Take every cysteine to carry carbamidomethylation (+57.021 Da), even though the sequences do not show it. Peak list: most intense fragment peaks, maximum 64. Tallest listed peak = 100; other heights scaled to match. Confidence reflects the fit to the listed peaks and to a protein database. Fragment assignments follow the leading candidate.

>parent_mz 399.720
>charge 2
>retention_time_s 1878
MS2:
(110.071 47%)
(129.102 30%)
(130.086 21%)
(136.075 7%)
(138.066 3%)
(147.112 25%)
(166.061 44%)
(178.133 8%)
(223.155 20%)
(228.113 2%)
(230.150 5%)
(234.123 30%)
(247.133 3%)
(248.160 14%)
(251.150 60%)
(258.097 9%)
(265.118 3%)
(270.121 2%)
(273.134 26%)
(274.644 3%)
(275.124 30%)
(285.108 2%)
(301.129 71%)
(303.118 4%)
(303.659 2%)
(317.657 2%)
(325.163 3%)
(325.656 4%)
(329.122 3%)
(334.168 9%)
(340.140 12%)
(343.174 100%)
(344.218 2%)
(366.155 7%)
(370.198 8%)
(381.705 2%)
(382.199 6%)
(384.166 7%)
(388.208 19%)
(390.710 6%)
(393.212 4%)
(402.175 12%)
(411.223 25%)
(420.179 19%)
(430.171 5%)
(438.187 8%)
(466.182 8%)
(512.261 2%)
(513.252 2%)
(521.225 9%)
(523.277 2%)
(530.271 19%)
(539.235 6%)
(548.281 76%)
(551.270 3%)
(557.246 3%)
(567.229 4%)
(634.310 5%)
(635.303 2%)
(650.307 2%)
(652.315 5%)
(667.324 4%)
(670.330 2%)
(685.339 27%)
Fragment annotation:
imm. H	110.071
y1-H2O	129.102
y1-NH3	130.086
imm. Y	136.075
y1	147.112
a2	223.155
y2-H2O	230.150
y2	248.160
b2	251.150
YT internal	265.118
HY-CO internal	273.134
y4++	274.644
HH internal	275.124
HY internal	301.129
b5-H2O++	317.657
y5-H2O++	334.168
y5++	343.174
b3-H2O	370.198
HYT-H2O internal	384.166
b3	388.208
p-H2O++	390.710
y3-H2O	393.212
HYT internal	402.175
y3	411.223
HHY internal	438.187
a4	523.277
y4-H2O	530.271
HHYT internal	539.235
y4	548.281
b4	551.270
b5-H2O	634.310
b5	652.315
y5-H2O	667.324
y5	685.339
Best hit: IHHYTK
Confidence: probable, 90%
Chemical formula: C37H55N11O9
Calculated monoisotopic mass: 797.4184 Da
Source protein: 4-hydroxy-2-oxoglutarate aldolase, mitochondrial (HOGA1, Q86XE5)
Protein positions: 151-156
Organism: Homo sapiens
Precursor neutral mass: 797.425 Da

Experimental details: organism=Homo sapiens. The experiment used HCD for fragmentation.